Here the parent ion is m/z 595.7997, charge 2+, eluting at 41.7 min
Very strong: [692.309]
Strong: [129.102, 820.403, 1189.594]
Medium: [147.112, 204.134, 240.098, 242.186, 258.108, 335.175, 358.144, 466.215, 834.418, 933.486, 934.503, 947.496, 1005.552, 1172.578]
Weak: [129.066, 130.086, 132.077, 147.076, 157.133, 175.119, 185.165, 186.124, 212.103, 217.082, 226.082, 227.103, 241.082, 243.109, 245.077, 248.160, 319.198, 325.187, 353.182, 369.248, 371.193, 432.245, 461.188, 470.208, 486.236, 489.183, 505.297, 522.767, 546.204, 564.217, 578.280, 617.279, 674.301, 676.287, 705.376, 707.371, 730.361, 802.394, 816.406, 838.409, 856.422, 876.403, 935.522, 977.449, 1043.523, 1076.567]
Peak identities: y1 +K = 147.11, y2 +G = 204.13, y3 +M = 335.18, y4 +M = 466.22, y6 +PE = 692.31, y7 +K = 820.40, y8 +L = 933.49, b2 +EQ = 258.11, b3 +L = 371.19, b7 = 856.42, y1-H2O = 129.10, y1-NH3 = 130.09, y2-H2O = 186.12, y6-H2O = 674.30, y7-H2O = 802.39, y9-NH3++ = 522.77, b2-H2O = 240.10, b2-NH3 = 241.08, b3-H2O = 353.18, b6-H2O = 707.37, b7-H2O = 838.41, internal PE = 227.10, internal LK = 242.19, internal PEM = 358.14, internal KPEM = 486.24, internal PEMM = 489.18, internal PEMMG = 546.20
Proposed sequence: EQLKPEMMGK
Certainty: high
PTMs: none
Calculated mass: 1189.5835 Da
Share of listed intensity explained: 60%
Backbone bonds with an ion: 7 of 9
Order taken from the database: E1-Q2, P5-E6
Probable second peptide in the scan: NQLEAESVATK, charge 2, m/z 595.31; its peaks: b2 = 243.11, y2 = 248.16, y3 = 319.20, y5 = 505.30, y7 = 705.38, y8 = 834.42

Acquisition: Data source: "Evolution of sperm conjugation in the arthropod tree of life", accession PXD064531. Sample details: organism: Cuerna striata; material: spermatostyles (pooled from several males); extract: SDS-PAGE gel slice, in-gel tryptic digest; fraction: gel slice 3. Proteolysis was carried out with trypsin. MS used: Orbitrap Fusion Lumos.